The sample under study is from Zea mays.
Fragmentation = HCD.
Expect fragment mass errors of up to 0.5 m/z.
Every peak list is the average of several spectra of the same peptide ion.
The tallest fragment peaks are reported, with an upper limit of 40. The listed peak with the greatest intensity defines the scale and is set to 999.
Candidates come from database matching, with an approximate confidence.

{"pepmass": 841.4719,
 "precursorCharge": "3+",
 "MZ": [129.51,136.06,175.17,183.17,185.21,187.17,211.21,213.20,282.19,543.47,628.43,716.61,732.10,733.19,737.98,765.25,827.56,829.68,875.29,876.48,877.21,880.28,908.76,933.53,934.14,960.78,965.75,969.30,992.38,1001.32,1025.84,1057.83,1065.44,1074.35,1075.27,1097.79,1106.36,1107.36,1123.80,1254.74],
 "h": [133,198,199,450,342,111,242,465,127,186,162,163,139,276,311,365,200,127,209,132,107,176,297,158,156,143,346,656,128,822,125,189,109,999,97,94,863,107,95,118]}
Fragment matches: [(175.17, "y1"), (543.47, "y4"), (716.61, "y12 2+"), (765.25, "y13 2+"), (829.68, "y14 2+"), (880.28, "y15 2+"), (908.76, "y16 2+"), (965.75, "y17 2+"), (1001.32, "y18 2+"), (1057.83, "y19 2+"), (1106.36, "y20 2+"), (737.98, "y20 3+"), (213.20, "b2"), (185.21, "a2")]
Sequences that fit: {"VLVPIANGTEPM(ox)EAVITIDVLRR": "very strong, 99%"}
Mods: oxidation on M12 | Calculated mass: 2521.3938 Da | Intensity explained: 47% | Cleavages seen: 12 of 22 | Stretches of unproven order: V1-L2, M12-D19, V20-R22